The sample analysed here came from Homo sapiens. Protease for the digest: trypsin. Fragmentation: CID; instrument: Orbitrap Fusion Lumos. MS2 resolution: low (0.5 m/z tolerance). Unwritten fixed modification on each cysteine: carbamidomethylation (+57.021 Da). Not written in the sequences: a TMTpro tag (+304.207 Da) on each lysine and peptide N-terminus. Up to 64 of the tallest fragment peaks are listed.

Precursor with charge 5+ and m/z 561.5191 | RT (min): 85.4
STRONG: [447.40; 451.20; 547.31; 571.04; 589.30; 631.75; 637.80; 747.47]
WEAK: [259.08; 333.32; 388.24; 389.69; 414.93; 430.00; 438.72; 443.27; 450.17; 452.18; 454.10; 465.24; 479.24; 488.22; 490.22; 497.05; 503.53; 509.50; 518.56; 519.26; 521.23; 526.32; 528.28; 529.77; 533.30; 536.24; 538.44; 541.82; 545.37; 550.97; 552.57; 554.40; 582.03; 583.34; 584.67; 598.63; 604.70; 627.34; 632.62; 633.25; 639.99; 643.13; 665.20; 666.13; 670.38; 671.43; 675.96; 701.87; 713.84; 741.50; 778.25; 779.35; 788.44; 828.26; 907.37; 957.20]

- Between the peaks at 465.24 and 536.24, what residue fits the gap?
  The step is 71.00; alanine (A) has residue mass 71.04 and matches it.

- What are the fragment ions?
  m/z 447.40: y5^2
m/z 451.20: y1
m/z 452.18: y1 isotope
m/z 465.24: b1
m/z 536.24: b2
m/z 547.31: y9^3 or y7^2
m/z 583.34: b7^2
m/z 633.25: y11^3
m/z 639.99: b8^2
m/z 665.20: b3
m/z 666.13: b3 isotope
m/z 907.37: b5

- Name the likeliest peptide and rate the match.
  1. CAELEEELKTVTNNLK (prob. 0.99)

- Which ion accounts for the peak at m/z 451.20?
  The annotation at m/z 451.20 is y1, which stands for the last residue (K), charge 1+.

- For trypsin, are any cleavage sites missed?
  Yes, 1: after K9.